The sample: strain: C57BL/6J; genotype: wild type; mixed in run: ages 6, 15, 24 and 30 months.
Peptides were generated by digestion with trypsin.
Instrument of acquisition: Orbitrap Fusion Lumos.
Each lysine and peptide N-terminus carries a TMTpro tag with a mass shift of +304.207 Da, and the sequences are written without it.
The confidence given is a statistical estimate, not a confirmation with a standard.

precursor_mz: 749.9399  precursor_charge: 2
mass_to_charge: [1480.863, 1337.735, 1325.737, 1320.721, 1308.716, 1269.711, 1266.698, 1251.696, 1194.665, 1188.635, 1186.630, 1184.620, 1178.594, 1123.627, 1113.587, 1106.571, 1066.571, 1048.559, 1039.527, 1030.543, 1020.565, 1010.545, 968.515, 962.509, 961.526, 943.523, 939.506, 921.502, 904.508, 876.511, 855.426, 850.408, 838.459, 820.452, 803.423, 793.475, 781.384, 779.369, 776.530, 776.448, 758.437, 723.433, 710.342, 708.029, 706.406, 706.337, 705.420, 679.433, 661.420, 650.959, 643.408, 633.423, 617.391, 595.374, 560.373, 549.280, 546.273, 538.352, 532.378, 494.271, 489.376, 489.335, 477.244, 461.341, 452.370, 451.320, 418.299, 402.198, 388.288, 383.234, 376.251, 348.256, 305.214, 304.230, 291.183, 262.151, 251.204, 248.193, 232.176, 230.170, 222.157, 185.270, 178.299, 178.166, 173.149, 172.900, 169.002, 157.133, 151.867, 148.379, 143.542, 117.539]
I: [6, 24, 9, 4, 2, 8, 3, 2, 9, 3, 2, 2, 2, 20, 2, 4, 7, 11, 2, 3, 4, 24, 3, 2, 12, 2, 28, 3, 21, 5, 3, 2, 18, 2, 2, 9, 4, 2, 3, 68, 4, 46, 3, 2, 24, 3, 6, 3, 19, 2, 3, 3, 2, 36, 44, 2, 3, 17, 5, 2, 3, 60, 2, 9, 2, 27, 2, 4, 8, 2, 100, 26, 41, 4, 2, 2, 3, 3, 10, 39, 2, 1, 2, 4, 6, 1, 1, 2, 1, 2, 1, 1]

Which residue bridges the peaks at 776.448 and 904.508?
The two peaks differ by 128.060; this matches glutamine (Q), residue mass 128.059.

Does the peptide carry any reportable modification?
No modifications to list.

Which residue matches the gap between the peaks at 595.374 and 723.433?
Subtraction gives 128.059, which matches the residue mass of glutamine (Q) (128.059).

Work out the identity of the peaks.
| m/z | ion |
|---|---|
| 451.320 | y1 +K |
| 538.352 | y2 +S |
| 595.374 | y3 +G |
| 723.433 | y4 +Q |
| 838.459 | y5 +D |
| 939.506 | y6 +T |
| 1010.545 | y7 +A |
| 1123.627 | y8 +L |
| 376.251 | b1 +A |
| 489.335 | b2 +L |
| 560.373 | b3 +A |
| 661.420 | b4 +T |
| 776.448 | b5 +D |
| 904.508 | b6 +Q |
| 961.526 | b7 +G |
| 1048.559 | b8 +S |
| 705.420 | y4-H2O |
| 706.406 | y4-NH3 |
| 820.452 | y5-H2O |
| 921.502 | y6-H2O |
| 643.408 | b4-H2O |
| 758.437 | b5-H2O |
| 943.523 | b7-H2O |
| 1030.543 | b8-H2O |
| 348.256 | a1 |
| 461.341 | a2 |
| 532.378 | a3 |
| 633.423 | a4 |
| 876.511 | a6 |
| 1020.565 | a8 |
| 305.214 | cleaved tag |

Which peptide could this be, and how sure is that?
ALATDQGSK
Est. probability: 0.99

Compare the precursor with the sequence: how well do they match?
Theoretical m/z 749.9397; mass error +0.3 ppm.